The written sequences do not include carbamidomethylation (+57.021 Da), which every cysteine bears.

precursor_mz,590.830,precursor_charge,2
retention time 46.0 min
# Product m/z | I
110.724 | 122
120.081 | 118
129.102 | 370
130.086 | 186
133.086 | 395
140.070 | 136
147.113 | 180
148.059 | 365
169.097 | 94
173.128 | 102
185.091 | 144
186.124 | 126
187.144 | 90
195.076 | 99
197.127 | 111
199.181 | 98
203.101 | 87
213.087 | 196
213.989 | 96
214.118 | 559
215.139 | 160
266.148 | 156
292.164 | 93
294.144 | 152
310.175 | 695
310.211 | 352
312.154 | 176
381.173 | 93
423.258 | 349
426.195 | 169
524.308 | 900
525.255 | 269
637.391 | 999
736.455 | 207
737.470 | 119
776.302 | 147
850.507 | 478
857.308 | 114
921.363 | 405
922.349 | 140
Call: ETVNVITLYK with an M+1 precursor (90%)
PTMs: none | Calculated mass: 1178.6547 Da | Matched intensity: 62% | Protein: Tumor susceptibility gene 101 protein (TSG101, Q99816) | Taxon: Homo sapiens | Residues the ladder does not order: E1-V3
Explained peaks: y1-H2O (129.10), y1-NH3 (130.09), y1 (147.11), internal VN-CO (186.12), internal IT-CO (187.14), internal IT-H2O (197.13), a2 (203.10), b2-H2O (213.09), internal VN (214.12), internal IT (215.14), y2-H2O (292.16), y2 (310.18), b3-H2O (312.15), y3 (423.26), b4-H2O (426.20), y4 (524.31), y5 (637.39), y6 (736.46), y7 (850.51)

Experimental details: Sample species: Homo sapiens. Proteins were subjected to digestion with trypsin. Dissociation method: HCD.